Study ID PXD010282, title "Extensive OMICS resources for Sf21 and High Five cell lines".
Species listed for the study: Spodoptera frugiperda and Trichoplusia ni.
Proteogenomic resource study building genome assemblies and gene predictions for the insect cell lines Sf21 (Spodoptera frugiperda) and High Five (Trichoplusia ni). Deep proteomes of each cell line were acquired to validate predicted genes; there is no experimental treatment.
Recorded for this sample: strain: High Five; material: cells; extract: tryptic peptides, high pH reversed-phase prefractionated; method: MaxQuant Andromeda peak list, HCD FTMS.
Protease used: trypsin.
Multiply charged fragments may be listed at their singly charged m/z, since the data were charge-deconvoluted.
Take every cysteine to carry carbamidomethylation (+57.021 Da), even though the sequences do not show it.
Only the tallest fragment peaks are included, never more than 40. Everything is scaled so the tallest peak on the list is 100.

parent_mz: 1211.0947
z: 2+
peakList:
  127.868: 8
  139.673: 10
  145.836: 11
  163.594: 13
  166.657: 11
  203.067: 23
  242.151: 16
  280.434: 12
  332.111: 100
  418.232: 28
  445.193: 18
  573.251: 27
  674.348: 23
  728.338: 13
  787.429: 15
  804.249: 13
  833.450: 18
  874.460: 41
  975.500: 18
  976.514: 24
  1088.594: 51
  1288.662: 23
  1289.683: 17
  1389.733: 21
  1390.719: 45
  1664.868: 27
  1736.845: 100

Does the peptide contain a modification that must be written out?
Nope.

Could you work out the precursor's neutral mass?
That works out to 2420.175 Da: (m/z − 1.00728) × 2.

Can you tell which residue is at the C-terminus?
Residue: lysine (K).

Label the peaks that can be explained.
| m/z | ion |
|---|---|
| 418.232 | y4 |
| 674.348 | y6 +QQ |
| 787.429 | y7 +L |
| 874.460 | y8 +S |
| 975.500 | y9 +T |
| 1088.594 | y10 +L |
| 1288.662 | y12 +AE |
| 1389.733 | y13 +T |
| 203.067 | b2 +SD |
| 332.111 | b3 +E |
| 445.193 | b4 +L |
| 573.251 | b5 +Q |
| 242.151 | internal LQ |

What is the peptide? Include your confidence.
SDELQLSQMTAELTSLQQAAEK (prob. 99%)

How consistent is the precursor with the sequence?
The m/z should be 1211.0943 in theory, so the error is +0.3 ppm.

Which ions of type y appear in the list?
y4, y6, y7, y8, y9, y10, y12 and y13.

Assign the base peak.
Ion b3 is the peak at m/z 332.111: the first 3 residues (SDE), charge 1+.

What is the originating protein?
Structural maintenance of chromosomes protein (LOC113492451, A0A7E5VBM4, Trichoplusia ni), residues 687 to 708.